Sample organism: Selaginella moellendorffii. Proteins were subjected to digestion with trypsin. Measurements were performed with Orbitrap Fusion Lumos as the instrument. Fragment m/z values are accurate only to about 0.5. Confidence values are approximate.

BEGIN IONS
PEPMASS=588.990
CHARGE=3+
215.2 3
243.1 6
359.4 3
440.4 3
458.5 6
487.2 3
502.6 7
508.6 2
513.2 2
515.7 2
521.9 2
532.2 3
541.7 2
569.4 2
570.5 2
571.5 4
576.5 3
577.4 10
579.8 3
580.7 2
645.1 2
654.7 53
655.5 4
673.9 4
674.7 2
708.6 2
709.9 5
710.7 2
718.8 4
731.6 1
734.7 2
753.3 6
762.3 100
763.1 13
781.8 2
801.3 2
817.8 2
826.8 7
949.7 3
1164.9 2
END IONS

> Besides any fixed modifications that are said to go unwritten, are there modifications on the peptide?
None.

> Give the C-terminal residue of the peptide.
That is lysine (K).

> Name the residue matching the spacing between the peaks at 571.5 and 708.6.
The peaks are 137.1 apart, matching histidine (H) with residue mass 137.1.

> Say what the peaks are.
359.4,y3 +PDK
571.5,y5 +IV
708.6,y6 +H
541.7,y9 2+ +LFI
718.8,y12 2+ +QPE
762.3,y13 2+ +S
826.8,y14 2+ +E
817.8,y14-H2O 2+
215.2,a2
654.7,y11 2+ or b11 2+

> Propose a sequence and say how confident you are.
#1 LESQPELFIHIVPDK (prob. 99%)

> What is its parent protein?
Histidine kinase/HSP90-like ATPase domain-containing protein (SELMODRAFT_271009, D8RPR8), residues 61 to 75 (not unique: other genes encoding it, 1).

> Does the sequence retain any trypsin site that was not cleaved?
No.

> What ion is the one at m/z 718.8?
m/z 718.8 is y12 2+: the last 12 residues (QPELFIHIVPDK), charge 2+.